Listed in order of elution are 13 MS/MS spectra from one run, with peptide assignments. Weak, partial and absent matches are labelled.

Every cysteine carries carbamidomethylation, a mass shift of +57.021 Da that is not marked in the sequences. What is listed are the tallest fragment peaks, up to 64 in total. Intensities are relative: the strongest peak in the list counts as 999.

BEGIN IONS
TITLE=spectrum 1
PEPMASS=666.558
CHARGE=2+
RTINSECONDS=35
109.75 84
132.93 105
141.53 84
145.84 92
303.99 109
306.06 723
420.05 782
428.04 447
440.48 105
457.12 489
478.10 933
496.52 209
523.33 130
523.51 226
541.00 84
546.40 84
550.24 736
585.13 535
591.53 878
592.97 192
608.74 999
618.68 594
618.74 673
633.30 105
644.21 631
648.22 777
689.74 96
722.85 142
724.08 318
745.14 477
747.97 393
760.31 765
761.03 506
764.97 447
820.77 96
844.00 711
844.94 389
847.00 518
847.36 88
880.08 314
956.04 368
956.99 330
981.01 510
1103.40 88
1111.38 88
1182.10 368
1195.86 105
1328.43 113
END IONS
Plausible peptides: no reliable match

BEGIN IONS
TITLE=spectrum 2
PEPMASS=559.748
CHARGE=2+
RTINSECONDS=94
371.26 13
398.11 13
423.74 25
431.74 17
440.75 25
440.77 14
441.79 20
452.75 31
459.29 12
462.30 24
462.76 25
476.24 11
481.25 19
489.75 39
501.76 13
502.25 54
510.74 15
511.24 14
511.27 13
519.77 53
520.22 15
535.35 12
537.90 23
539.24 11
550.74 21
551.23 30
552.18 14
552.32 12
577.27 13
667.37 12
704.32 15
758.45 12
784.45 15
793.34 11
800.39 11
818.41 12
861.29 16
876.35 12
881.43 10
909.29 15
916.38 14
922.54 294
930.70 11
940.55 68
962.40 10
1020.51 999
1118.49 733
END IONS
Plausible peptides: unknown

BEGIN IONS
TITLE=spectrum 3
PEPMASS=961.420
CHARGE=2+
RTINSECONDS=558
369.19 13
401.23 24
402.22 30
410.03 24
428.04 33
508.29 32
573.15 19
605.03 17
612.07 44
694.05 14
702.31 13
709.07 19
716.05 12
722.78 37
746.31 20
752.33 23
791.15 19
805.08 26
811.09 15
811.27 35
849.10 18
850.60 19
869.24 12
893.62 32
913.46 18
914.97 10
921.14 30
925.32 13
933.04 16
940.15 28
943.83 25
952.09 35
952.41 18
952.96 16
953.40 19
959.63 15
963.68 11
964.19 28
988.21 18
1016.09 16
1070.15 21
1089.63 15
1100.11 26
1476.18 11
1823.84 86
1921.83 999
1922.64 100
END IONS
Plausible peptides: none found

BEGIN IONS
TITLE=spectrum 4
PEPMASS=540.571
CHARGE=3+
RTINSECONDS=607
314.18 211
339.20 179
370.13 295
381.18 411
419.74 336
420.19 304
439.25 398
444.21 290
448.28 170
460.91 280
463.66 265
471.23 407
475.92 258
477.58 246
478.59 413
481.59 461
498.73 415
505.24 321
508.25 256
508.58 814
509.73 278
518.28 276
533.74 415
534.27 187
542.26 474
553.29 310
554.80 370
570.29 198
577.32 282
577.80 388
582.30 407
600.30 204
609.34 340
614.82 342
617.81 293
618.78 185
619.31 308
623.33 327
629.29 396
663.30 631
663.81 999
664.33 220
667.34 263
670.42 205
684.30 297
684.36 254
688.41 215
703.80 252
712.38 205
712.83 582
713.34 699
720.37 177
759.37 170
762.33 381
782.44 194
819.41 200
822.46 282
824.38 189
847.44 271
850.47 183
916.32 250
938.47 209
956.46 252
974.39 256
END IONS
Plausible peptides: none found

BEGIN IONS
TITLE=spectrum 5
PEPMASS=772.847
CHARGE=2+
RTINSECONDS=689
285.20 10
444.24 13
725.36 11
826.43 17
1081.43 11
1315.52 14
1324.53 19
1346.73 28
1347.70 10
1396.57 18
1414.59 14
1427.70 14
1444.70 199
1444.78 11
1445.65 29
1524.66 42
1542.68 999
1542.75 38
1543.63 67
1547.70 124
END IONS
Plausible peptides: no peptide assigned

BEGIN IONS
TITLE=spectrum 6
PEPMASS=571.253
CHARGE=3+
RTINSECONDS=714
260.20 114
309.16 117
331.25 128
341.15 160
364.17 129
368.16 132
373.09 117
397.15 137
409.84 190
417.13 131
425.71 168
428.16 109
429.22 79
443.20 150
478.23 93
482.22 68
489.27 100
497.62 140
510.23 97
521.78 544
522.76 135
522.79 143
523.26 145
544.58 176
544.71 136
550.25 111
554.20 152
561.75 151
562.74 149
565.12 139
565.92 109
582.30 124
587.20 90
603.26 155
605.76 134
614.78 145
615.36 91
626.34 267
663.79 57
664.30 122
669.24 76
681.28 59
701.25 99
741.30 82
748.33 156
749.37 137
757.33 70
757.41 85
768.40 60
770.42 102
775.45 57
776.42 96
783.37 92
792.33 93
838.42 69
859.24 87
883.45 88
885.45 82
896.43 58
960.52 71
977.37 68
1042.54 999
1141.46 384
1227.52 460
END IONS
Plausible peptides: unidentified

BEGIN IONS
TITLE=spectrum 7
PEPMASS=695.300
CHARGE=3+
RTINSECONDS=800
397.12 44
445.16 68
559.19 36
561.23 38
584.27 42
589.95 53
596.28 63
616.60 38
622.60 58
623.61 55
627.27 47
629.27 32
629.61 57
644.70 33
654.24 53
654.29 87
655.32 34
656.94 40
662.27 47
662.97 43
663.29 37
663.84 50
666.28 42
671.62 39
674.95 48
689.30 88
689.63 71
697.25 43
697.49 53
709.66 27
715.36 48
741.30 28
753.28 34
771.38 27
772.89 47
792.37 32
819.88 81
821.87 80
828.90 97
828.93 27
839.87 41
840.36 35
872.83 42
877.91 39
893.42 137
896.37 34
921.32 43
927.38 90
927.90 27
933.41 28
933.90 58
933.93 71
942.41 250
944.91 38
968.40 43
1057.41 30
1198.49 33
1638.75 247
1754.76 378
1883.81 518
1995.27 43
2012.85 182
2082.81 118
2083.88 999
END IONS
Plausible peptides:
1) AEETCAPSVS[Phospho]YFKCVQK - very low
2) AEETCAPS[Phospho]VSYFKCVQK - very low
The fragments leave the site open.
Peak annotations (first sequence):
671.62,y16+++
689.30,parent-H2O+++
689.63,parent-NH3+++
828.90,y14-H3PO4++
893.42,y15-H3PO4++
927.38,b9-H2O
933.41,y15-H2O++
933.90,y15-NH3++
942.41,y15++
1754.76,y14
1883.81,y15
2012.85,y16
2083.88,parent

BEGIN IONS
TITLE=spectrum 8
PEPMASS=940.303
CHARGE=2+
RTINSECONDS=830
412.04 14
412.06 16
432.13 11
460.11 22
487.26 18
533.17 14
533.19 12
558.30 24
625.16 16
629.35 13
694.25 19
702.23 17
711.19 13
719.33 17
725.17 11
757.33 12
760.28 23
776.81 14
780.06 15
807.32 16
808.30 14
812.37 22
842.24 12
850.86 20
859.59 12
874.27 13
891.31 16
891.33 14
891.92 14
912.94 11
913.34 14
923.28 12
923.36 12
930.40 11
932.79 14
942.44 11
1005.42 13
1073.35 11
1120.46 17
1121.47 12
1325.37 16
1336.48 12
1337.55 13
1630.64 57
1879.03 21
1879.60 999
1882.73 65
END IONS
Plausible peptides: not identified

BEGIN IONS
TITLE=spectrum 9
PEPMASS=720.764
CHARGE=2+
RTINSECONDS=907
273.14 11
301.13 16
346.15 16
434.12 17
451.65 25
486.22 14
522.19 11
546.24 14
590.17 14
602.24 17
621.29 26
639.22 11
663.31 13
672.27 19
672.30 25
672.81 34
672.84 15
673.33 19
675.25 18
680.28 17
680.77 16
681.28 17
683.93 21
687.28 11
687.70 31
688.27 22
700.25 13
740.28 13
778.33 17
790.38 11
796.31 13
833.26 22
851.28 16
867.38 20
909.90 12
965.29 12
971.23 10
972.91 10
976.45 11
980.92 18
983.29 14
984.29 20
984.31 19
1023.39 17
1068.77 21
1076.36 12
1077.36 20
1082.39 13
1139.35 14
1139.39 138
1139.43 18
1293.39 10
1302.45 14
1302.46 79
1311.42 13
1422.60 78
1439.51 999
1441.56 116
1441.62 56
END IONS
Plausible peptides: unknown

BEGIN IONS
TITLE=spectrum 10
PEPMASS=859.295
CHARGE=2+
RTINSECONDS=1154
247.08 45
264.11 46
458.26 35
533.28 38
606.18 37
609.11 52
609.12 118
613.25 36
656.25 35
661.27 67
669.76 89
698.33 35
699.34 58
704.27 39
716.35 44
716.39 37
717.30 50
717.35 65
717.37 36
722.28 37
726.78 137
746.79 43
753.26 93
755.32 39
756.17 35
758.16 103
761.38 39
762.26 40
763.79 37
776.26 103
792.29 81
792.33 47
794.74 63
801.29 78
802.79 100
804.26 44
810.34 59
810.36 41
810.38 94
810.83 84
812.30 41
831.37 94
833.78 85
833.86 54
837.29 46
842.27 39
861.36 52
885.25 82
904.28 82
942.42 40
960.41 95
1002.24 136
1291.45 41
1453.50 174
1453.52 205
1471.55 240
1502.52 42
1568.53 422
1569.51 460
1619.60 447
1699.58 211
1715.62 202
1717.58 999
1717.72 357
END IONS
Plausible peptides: unknown

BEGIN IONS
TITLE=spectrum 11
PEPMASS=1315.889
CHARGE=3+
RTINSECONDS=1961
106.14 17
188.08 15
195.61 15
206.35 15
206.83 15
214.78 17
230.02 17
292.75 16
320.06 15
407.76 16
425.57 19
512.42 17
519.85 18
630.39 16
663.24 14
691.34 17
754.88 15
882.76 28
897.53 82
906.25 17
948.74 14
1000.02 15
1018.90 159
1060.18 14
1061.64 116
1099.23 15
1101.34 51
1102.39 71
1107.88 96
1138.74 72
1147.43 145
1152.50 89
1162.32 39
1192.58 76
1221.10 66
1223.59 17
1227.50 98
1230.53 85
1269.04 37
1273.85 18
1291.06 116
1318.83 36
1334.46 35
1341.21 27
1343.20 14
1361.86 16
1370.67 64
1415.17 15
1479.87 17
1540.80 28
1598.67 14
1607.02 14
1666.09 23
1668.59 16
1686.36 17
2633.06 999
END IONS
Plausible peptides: no confident match

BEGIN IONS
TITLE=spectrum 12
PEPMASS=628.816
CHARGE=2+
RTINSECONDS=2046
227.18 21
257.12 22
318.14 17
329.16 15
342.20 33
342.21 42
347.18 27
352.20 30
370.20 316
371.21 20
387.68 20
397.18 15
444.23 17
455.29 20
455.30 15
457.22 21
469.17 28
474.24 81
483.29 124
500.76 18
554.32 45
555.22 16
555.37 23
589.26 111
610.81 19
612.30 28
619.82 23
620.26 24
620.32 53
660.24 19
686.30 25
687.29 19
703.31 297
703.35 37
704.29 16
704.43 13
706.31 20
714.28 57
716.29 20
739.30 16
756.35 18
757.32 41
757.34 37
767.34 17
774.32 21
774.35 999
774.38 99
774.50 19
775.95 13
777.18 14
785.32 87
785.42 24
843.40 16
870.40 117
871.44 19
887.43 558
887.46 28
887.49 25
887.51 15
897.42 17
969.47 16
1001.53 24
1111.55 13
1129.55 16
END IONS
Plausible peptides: unidentified

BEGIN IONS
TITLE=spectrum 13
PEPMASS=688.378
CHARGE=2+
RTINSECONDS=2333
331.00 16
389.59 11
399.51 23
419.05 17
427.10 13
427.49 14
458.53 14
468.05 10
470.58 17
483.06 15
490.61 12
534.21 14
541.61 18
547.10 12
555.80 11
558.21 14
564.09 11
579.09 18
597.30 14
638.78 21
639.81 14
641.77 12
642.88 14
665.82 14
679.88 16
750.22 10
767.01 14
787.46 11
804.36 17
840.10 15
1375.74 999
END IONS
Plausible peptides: not identified

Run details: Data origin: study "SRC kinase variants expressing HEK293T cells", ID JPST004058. The sample originates from Homo sapiens. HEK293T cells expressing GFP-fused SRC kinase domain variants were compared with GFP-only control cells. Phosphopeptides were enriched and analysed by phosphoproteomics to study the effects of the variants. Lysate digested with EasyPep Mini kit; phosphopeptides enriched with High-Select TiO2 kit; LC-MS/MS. Conditions of this sample: strain: HEK293T; material: cell lysate; extract: TiO2 phosphopeptide enrichment. Protease: trypsin.